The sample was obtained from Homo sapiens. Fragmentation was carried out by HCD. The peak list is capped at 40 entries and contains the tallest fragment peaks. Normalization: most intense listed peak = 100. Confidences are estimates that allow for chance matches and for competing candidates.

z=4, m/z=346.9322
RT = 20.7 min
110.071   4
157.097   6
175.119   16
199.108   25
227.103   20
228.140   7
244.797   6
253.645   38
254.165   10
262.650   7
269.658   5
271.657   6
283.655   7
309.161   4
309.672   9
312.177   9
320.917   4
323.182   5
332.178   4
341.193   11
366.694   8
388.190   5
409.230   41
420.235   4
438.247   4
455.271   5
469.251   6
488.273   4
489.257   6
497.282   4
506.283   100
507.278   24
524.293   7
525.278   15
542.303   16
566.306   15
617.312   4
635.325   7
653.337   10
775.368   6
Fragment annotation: 175.119: y1 +R, 312.177: y2 +H, 409.230: y3 +P, 506.283: y4 +P, 253.645: y4²⁺, 635.325: y5 +E, 366.694: y6²⁺ +P, 244.797: y6³⁺, 341.193: b3 +SPR, 438.247: b4 +P, 525.278: b5 +S, 653.337: b6 +Q, 488.273: y4-H2O, 489.257: y4-NH3, 617.312: y5-H2O, 309.161: y5-H2O²⁺, 323.182: b3-H2O, 420.235: b4-H2O, 157.097: a2, 497.282: a5, 199.108: int(PE-CO), 227.103: int(PE), 469.251: int(RPSQ), 566.306: int(PRPSQ), 110.071: imm(H)
Interpretation: SPRPSQPEPPHR
Certainty: 0.99
Formula: C59H93N21O18
Calculated mass: 1383.7007 Da
Precursor error: -0.8 ppm
Matched intensity: 75%
Protein match: Vacuolar protein sorting-associated protein 37D (VPS37D, Q86XT2)
Residues: 240-251
Measured neutral mass: 1383.700 Da
Order taken from the database: S1-R3